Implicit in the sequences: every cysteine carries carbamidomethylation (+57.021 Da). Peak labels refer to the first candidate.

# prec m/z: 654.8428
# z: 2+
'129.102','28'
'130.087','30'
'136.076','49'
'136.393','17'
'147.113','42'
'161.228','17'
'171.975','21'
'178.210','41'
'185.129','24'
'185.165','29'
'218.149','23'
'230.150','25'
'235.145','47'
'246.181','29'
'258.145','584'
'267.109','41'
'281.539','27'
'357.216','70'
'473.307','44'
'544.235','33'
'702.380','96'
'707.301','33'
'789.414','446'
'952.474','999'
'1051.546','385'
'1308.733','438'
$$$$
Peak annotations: y(1) at 147.113, y(2) at 246.181, y(4) at 473.307, y(6) at 702.380, y(7) at 789.414, y(8) at 952.474, y(9) at 1051.546, b(3) at 258.145, b(4) at 357.216, y(1)-H2O at 129.102, y(1)-NH3 at 130.087, a(3) at 230.150, immonium Y at 136.076
Peptide call: SGIVYSNDNIVK (0.99)
Modifications: none; Chemical formula: C57H93N15O20; Precursor error: -0.8 ppm; Share of listed intensity explained: 78%; Bonds covered: 7 of 11; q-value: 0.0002; Species: Trichoplusia ni; Precursor neutral mass: 1307.671 Da

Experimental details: The study's record names Spodoptera frugiperda and Trichoplusia ni. The protease here was trypsin. The peak lists were processed by MaxQuant, which moves fragments of known charge to their 1+ m/z.